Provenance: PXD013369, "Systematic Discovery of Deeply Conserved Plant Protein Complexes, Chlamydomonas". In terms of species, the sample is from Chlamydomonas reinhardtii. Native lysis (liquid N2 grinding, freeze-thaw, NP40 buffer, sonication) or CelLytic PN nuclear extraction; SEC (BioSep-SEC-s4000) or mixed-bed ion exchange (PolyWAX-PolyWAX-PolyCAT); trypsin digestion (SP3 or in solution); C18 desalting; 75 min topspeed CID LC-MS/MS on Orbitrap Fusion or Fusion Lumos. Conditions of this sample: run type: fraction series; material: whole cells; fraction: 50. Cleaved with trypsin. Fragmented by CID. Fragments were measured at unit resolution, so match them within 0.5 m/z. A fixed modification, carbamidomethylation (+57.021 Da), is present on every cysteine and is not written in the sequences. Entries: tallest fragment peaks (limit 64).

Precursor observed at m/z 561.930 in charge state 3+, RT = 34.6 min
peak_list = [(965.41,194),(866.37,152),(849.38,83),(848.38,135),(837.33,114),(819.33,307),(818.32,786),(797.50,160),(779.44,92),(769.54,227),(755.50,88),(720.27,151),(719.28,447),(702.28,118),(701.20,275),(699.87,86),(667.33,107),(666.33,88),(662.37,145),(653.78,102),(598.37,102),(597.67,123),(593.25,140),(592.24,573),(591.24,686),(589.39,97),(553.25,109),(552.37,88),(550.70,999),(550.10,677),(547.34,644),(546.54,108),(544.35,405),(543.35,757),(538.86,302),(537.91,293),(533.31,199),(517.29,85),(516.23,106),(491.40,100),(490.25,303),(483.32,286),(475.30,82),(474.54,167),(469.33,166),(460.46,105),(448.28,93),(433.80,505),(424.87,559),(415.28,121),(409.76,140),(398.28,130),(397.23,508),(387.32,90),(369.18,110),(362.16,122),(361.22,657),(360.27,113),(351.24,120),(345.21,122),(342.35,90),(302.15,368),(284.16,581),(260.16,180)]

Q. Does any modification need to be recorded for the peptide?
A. The answer is no.

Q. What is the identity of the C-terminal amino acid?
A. Arginine, written R.

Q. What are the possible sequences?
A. KYANDPEFQTEWR
Confidence: 99%
Close rivals: none found

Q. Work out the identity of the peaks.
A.
- b7, 818.32
- y4, 591.24
- y2, 361.22
- b9^2, 547.34
- y6^2, 433.80
- y5, 719.28
- b7 isotope, 819.33
- y3, 490.25
- b8^2, 483.32
- b8, 965.41
- y6, 866.37
- y5 isotope, 720.27
- b11^2, 662.37
- b7^2, 409.76
- b10^2, 597.67
- b3-H2O or b6^2, 345.21
- y2 isotope, 362.16
- y5^2, 360.27
- y3 isotope, 491.40
- b12^2, 755.50

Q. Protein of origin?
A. Alpha-1,4 glucan phosphorylase (CHLRE_12g552200v5, A8IYK1), residues 689 to 701 (shared; other genes: 1).

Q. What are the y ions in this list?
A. y2, y3, y4, y5 and y6.